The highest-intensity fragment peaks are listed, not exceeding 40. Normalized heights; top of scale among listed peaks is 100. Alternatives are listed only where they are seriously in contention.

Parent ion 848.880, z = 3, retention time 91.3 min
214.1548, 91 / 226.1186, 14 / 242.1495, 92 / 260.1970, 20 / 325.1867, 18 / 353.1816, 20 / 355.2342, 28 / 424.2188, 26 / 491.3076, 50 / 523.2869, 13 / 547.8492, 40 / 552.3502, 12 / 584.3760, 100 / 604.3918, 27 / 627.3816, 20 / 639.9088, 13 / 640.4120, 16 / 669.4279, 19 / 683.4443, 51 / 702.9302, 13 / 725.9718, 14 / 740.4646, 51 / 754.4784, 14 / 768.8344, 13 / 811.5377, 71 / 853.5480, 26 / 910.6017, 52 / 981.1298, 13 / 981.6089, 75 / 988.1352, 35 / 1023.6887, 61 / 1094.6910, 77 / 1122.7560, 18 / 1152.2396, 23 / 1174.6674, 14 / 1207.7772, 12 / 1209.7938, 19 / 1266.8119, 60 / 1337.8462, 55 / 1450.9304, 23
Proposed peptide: [+57.0215]-ALLSKGLGLAIIAGSVLVKVPQVLK
Reliability: 65%
Measured neutral mass: 2543.618 Da
Explained peaks: 214.15 (a_2), 226.12 (int PQ), 242.15 (b_2), 260.20 (y_2), 325.19 (int VPQ), 355.23 (b_3), 491.31 (b_10^2), 547.85 (b_11^2), 552.35 (b_5-18), 584.38 (y_5), 604.39 (b_12^2), 627.38 (b_6), 639.91 (b_13^2), 640.41 (b_13^2 M+1), 669.43 (y_13^2), 683.44 (y_6), 702.93 (b_15-18^2), 725.97 (y_14^2), 740.46 (b_7), 811.54 (y_7), 910.60 (y_8), 981.13 (b_20^2), 981.61 (b_10), 988.14 (y_20^2), 1023.69 (y_9), 1094.69 (b_11), 1122.76 (y_10), 1152.24 (y_23^2), 1207.78 (b_12), 1209.79 (y_11), 1266.81 (y_12), 1337.85 (y_13), 1450.93 (y_14)

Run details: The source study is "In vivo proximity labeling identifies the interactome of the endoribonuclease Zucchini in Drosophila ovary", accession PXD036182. Sample from Drosophila melanogaster. Sample details: material: ovary; genotype: transgenic Zucchini-TurboID; treatment: bait: Zucchini-TurboID; extract: streptavidin-enriched biotinylated peptides. Digestion was done with trypsin. Instrument: Orbitrap Eclipse; fragmentation: HCD.